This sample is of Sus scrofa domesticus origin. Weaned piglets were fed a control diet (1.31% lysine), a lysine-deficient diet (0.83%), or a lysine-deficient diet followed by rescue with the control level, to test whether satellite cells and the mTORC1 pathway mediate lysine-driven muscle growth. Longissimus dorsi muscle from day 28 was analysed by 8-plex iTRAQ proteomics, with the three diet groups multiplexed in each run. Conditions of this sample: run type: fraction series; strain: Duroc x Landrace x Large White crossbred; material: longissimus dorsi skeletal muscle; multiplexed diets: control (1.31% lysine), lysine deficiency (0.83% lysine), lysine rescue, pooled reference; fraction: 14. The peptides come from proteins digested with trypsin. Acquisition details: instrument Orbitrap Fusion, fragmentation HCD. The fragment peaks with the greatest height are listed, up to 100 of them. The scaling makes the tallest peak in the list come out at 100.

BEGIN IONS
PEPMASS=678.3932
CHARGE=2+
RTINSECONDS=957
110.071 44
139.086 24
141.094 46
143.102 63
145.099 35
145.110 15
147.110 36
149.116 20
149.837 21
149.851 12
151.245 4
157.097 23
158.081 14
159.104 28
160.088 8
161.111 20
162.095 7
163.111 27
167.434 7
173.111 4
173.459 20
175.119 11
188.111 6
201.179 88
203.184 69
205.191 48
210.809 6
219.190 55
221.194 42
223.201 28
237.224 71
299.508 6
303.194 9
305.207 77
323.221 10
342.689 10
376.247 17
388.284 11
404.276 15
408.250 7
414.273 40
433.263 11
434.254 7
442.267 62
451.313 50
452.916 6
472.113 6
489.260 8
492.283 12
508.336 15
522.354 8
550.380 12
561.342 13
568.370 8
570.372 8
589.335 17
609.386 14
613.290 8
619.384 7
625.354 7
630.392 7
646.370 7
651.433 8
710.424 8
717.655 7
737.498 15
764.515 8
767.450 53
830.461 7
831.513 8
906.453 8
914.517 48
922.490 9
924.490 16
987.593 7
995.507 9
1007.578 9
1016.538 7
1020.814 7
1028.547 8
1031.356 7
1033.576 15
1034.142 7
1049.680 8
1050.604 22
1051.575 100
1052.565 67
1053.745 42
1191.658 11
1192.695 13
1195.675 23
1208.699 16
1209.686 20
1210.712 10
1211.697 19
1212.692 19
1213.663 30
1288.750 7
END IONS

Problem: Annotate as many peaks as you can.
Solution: 451.313 -> y1; 508.336 -> y2; 609.386 -> y3; 710.424 -> y4; 767.450 -> y5; 914.517 -> y6; 442.267 -> b1; 589.335 -> b2; 414.273 -> a1; 561.342 -> a2; 110.071 -> imm(H)

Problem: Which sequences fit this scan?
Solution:
  [+304.2054]-HFGTTGK[+304.2054], 99%

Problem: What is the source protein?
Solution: Myosin-2 (MYH2, Q9TV63), residues 254 to 260; it is shared, with other genes numbering 8.

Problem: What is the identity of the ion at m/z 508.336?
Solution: What appears at m/z 508.336 is y2, namely the last 2 residues (GK), charge 1+.

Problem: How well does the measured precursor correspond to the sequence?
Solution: The computed m/z is 678.3982; the error is therefore -7.4 ppm.